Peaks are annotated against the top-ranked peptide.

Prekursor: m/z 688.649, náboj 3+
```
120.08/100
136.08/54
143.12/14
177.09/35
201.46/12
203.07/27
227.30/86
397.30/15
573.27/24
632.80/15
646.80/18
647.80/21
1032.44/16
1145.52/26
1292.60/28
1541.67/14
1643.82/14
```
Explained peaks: immonium F at 120.08 | immonium Y at 136.08 | y2 at 177.09 | internal DS at 203.07 | b10^2 at 573.27 | b11^2 at 646.80 | b9 at 1032.44 | b10 at 1145.52 | b11 at 1292.60
Hits:
#1 APTNDRFDDLFFYGIDSA [weak]
Observed mass: 2062.925 Da

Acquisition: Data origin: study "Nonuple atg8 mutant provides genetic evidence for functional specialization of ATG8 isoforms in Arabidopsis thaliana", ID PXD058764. Sample origin: Arabidopsis thaliana. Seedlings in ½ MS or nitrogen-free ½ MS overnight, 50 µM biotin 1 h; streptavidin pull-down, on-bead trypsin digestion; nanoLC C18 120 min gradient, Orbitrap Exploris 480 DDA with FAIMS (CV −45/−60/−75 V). Conditions of this sample: strain: Col-0; material: seedlings, 7-day-old; extract: streptavidin pull-down of biotinylated proteins, on-bead trypsin digest. Peptides were generated by digestion with trypsin. The instrument was Orbitrap Exploris 480, and the fragmentation method was HCD.